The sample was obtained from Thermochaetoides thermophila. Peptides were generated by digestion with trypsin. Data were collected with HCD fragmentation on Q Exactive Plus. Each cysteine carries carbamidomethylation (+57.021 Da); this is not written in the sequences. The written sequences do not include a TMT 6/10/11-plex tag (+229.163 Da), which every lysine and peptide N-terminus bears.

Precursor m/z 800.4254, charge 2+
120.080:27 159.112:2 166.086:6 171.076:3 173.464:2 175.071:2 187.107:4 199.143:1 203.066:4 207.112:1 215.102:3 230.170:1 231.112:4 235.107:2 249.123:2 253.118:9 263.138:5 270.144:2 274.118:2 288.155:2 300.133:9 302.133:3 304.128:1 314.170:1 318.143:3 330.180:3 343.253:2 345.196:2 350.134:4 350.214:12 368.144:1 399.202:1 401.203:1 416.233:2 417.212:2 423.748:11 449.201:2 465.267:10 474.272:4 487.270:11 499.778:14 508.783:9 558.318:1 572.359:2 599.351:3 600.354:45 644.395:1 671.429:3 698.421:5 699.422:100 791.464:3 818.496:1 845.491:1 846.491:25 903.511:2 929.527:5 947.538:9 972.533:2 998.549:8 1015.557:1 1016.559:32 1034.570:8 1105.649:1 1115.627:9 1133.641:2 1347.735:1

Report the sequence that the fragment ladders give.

Precursor (2+) at m/z 800.4254: neutral mass 1598.836 Da.

Reading from the C-terminal end, the y series starts at water plus a proton (19.018):
y1 166.086: +147.068 = F
y2 253.118: +87.032 = S
y3 368.144: +115.026 = D
From the final y ion to the full peptide (MH+): 1231.70 = a gap (residues unknown)

Beginning at a proton (1.007), read the b ions from the N-terminus:
b1 345.196: +344.189 = D with the terminal +229.16
b2 416.233: +71.037 = A
b3 487.270: +71.037 = A
b4 600.354: +113.084 = L/I
b5 699.422: +99.068 = V
b6 846.491: +147.069 = F
b7 947.538: +101.047 = T
b8 1034.570: +87.032 = S
b9 1133.641: +99.071 = V
b11 1347.735: +214.094 = a gap that may be D + V (this step gives no order)
Interval from the last b ion to the full peptide (MH+ less H2O): 234.10 = a gap that may be A + Y, or F + S, or H + P (this step gives no order)

b 1133.641 plus y 368.144 differs from the neutral mass plus two protons by 99.07 = V

The peptide that matches is DAALVFTSVVDSF, with a calculated mass of 1598.839 Da. Telling L from I takes more than these masses.

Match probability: 99%
Assigned peaks: b5 699.422, b4 600.354, b8-H2O 1016.559, Imm-F 120.080, b6 846.491, b3 487.270, y2 253.118, b7 947.538, b9-H2O 1115.627, b8 1034.570, y1 166.086, b7-H2O 929.527, internal FT-H2O 231.112, internal DS 203.066, internal SV 187.107, y3-H2O 350.134, internal VD 215.102, a5 671.429, internal VDS 302.133, y2-H2O 235.107, a4 572.359, b2 416.233, y4-H2O 449.201, b9 1133.641, internal TSV-H2O 270.144, internal DS-CO 175.071, internal TSV 288.155, b1 345.196, internal SV-CO 159.112, internal FT 249.123, a6 818.496, internal VVD 314.170, a9 1105.649, intact tag 230.170, internal SVVD 401.203, b11 1347.735, y3 368.144, internal VV 199.143